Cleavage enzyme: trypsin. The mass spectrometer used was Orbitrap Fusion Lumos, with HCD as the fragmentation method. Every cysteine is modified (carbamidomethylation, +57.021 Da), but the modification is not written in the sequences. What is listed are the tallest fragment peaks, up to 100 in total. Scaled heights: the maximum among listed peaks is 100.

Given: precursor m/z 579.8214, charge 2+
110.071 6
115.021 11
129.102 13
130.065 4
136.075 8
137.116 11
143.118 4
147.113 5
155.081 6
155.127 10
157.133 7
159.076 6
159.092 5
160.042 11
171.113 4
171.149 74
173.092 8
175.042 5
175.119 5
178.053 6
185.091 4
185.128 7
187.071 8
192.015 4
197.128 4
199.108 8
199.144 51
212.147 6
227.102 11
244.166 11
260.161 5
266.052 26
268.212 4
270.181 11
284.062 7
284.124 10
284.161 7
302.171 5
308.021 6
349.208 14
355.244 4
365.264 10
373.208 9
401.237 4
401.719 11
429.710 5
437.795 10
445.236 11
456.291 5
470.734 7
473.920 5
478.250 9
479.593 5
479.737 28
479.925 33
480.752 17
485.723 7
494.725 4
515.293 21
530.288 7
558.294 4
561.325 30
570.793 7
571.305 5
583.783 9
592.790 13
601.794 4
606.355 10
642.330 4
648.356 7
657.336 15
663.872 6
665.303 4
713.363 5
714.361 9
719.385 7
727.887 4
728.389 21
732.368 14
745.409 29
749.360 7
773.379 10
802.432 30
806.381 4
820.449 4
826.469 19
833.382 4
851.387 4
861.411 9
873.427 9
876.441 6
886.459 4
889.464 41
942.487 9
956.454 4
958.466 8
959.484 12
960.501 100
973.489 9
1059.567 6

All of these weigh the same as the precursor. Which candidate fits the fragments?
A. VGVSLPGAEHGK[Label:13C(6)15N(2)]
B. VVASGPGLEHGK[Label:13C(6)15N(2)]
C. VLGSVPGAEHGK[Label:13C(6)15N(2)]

Answer: B
Totals of matched b and y ions: 6 for A, 17 for B and 11 for C.

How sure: firm, 99%
Ions assigned: 155.127 -> y1; 212.147 -> y2; 349.208 -> y3; 478.250 -> y4; 648.356 -> y6; 745.409 -> y7; 373.208 -> y7^2; 802.432 -> y8; 401.719 -> y8^2; 889.464 -> y9; 445.236 -> y9^2; 960.501 -> y10; 480.752 -> y10^2; 1059.567 -> y11; 530.288 -> y11^2; 199.144 -> b2; 270.181 -> b3; 137.116 -> y1-H2O; 728.389 -> y7-NH3; 942.487 -> y10-H2O; 171.149 -> a2; 571.305 -> p-NH3^2; 143.118 -> internal VA-CO; 155.081 -> internal GP; 159.076 -> internal AS; 171.113 -> internal VA; 110.071 -> imm H